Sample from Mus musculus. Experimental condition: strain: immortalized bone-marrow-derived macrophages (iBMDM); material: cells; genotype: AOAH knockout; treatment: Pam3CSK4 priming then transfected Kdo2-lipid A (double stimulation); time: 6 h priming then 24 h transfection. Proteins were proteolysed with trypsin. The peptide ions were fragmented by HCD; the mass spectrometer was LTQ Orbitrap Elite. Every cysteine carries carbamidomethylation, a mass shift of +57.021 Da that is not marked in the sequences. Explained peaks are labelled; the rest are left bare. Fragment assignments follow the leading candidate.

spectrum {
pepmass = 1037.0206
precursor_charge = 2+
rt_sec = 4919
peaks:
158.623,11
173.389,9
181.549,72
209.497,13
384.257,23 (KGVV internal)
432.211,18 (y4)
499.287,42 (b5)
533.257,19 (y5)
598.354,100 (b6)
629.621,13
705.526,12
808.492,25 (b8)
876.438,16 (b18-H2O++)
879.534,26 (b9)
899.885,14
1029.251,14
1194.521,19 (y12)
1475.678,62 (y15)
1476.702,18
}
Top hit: VDKGVVPLAGTDGETTTQGLD
Certainty: 0.90
Modified residues: none
Monoisotopic mass: 2072.0273 Da
Bonds covered: 6 of 20
From protein: Fructose-bisphosphate aldolase C (Aldoc, P05063)
Taxon: Mus musculus
Observed mass: 2072.027 Da
Specificity: one end was not made by the enzyme
Residues whose order the peaks leave open: V1-V5, P7-L8, G10-T16, Q18-D21